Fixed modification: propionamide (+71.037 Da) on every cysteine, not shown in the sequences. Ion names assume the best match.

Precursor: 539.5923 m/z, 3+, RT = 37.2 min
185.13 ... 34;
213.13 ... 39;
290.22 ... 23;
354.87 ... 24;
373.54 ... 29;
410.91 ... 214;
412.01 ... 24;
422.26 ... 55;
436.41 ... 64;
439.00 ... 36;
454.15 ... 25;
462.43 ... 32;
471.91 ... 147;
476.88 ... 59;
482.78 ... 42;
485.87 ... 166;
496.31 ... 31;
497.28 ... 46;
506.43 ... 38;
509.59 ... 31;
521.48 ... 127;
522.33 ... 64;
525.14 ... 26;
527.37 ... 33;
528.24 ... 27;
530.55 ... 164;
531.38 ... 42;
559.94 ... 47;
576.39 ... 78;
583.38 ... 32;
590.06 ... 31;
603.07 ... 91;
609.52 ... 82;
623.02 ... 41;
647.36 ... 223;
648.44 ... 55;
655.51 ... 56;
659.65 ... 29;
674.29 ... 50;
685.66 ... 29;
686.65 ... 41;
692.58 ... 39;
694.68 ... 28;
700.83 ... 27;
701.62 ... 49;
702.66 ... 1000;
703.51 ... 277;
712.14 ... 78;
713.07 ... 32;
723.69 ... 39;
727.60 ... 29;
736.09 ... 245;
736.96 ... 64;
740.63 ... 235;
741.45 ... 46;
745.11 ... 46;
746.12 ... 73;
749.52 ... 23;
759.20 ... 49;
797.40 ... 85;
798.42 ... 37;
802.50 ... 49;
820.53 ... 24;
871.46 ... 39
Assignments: 410.91 [y7++], 496.31 [b5], 702.66 [y12-H2O++], 736.09 [b13++], 740.63 [y13++], 749.52 [y6], 797.40 [b7], 798.42 [b7 iso1], 820.53 [y7]
Assignment: HGLMGWDAGRYPEK, 0.99
Formula: C72H105N21O20S
Calculated mass: 1615.7565 Da
Share of listed intensity explained: 37%
Bonds covered: 5 of 13
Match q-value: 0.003
Neutral mass: 1615.755 Da
Order not shown by the fragments: G2-G5, W6-D7, G9-E13

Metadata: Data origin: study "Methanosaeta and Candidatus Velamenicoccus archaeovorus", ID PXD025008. Sample conditions: run type: fraction series; organism: Methanosaeta and Candidatus Velamenicoccus archaeovorus (enrichment culture); material: cells; medium: methanogenic medium with limonene as carbon source; fraction: gel slice 10. Digestion enzyme: trypsin. How were the spectra acquired? On LTQ Orbitrap Velos, using CID. Expect fragment mass errors of up to 0.5 m/z.